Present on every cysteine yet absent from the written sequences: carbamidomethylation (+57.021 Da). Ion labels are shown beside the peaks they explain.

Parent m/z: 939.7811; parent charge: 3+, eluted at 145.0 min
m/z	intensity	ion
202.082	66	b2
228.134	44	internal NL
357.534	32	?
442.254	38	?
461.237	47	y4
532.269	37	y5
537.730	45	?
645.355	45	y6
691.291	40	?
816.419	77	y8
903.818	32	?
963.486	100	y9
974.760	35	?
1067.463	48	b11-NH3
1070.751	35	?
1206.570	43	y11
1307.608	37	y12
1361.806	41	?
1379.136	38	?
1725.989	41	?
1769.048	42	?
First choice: SNTNPDDLGGLANQLTNEFGNLANEAK
Conf.: highly likely
Modified residues: none | Chemical formula: C117H185N35O46 | Error: +0.1 ppm | Explained intensity: 57% | Backbone bonds with an ion: 8 of 26 | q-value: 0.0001 | Source protein: Talin 1 (TLN1, A0A671YKR0) | Position in protein: 1877-1903 | Protein's organism: Sparus aurata | Residues the ladder does not order: S1-N2, T3-L15, N17-E18, G20-N21, N24-K27

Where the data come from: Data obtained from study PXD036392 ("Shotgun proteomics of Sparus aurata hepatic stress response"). Sample from Sparus aurata. Recorded for this sample: material: liver; trial: overcrowding; time: 54 days. Cleaved with trypsin. The mass spectrometer used for acquisition was Q Exactive.